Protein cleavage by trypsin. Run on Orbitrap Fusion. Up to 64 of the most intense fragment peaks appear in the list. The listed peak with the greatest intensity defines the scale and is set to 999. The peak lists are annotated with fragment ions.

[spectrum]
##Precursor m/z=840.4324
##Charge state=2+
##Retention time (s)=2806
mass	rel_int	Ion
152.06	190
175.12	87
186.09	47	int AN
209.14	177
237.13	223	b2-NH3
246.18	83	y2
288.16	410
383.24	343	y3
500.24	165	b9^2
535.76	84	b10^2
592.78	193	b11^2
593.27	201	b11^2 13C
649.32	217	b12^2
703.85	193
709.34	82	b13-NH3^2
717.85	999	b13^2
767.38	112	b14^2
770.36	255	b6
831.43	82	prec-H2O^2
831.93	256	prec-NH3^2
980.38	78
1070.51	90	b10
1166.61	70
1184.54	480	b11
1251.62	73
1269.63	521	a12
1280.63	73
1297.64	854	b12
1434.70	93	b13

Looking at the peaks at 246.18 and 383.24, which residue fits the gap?
The gap comes to 137.06. The residue that fits is histidine (H), residue mass 137.06.

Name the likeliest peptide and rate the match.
{"RPIC[+57.0215]QDTGAANIHVK": 0.99}

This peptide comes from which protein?
Fumarate hydratase class I (SPO1498, Q5LTB6, Ruegeria pomeroyi), residues 63 to 77.

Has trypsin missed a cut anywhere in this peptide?
No.